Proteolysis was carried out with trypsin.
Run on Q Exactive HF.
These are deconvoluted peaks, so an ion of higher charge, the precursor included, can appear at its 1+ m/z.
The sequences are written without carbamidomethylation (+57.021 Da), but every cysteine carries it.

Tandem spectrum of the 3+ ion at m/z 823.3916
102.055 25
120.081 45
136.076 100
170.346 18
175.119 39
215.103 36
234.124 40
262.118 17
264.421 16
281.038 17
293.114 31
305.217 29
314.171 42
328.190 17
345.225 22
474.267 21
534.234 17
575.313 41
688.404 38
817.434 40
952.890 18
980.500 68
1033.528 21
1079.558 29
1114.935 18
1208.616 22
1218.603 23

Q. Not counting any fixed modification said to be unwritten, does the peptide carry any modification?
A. No, nothing to report.

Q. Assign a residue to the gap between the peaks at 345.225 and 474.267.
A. Delta = 129.042; match: glutamate (E) (residue mass 129.043).

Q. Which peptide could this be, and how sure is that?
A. NFNDVQEGDQLEVYEITEVAR (0.99)

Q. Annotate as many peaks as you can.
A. y1 +R 175.119, y3 +VA 345.225, y4 +E 474.267, y5 +T 575.313, y6 +I 688.404, y7 +E 817.434, y8 +Y 980.500, y9 +V 1079.558, y10 +E 1208.616, b2 +NF 262.118, a2 234.124, internal DV 215.103, internal YE 293.114, Imm-E 102.055, Imm-F 120.081, Imm-Y 136.076